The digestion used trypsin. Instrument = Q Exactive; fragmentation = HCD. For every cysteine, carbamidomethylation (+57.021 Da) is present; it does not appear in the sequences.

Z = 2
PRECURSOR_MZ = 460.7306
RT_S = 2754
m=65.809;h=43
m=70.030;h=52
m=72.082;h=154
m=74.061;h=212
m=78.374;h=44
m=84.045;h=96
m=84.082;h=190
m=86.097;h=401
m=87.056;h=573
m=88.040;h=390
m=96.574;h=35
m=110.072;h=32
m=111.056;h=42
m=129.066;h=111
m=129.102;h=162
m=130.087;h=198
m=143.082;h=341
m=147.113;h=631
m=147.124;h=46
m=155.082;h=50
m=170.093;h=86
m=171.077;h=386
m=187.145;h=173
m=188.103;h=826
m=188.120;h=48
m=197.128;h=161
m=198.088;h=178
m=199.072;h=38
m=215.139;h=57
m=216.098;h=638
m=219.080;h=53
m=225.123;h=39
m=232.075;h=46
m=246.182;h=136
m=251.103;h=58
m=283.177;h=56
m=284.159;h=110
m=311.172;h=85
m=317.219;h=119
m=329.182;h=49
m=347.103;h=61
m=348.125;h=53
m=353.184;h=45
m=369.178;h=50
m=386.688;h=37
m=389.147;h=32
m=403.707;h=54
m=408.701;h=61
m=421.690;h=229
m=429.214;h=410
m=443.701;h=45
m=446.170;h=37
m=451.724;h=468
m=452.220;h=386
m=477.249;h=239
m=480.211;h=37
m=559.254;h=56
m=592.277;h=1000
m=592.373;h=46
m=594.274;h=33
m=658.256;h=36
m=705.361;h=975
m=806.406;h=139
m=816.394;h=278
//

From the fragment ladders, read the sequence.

Precursor: m/z 460.7306; charge: 2+; neutral mass: 919.447 Da.

Start at 19.018 (water plus a proton) and follow the y series from the C-terminus:
y1 147.113: +128.095 = K
y2 246.182: +99.069 = V
y3 317.219: +71.037 = A
y4 477.249: +160.030 = C(+57.02)
y5 592.277: +115.028 = D
y6 705.361: +113.084 = L/I
y7 806.406: +101.045 = T
What is left from the last y ion to MH+: 114.05 = N

The b series is read from the N-terminus and starts from a proton (1.007):
b2 216.098: +215.091 = a gap (could be N + T, or Q + S, in either order)
b3 329.182: +113.084 = L/I

The peptide that matches is NTLDCAVK, with a calculated mass of 919.443 Da. The ladders do not distinguish L from I.

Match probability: 0.99
Peak annotations: 72.082 immonium V | 74.061 immonium T | 84.082 immonium K-NH3 | 86.097 immonium L/I | 87.056 a1 | 88.040 immonium D | 129.102 y1-H2O | 130.087 y1-NH3 | 147.113 y1 | 187.145 internal TL-CO | 188.103 a2 | 197.128 internal TL-H2O | 198.088 b2-H2O | 199.072 b2-NH3 | 215.139 internal TL | 216.098 b2 | 232.075 internal CA | 246.182 y2 | 311.172 b3-H2O | 317.219 y3 | 329.182 b3 | 347.103 internal DCA | 353.184 y6^2+ | 389.147 internal LDC | 403.707 y7^2+ | 446.170 internal DCAV | 451.724 precursor-H2O^2+ | 452.220 precursor-NH3^2+ | 477.249 y4 | 592.277 y5 | 658.256 b6-NH3 | 705.361 y6 | 806.406 y7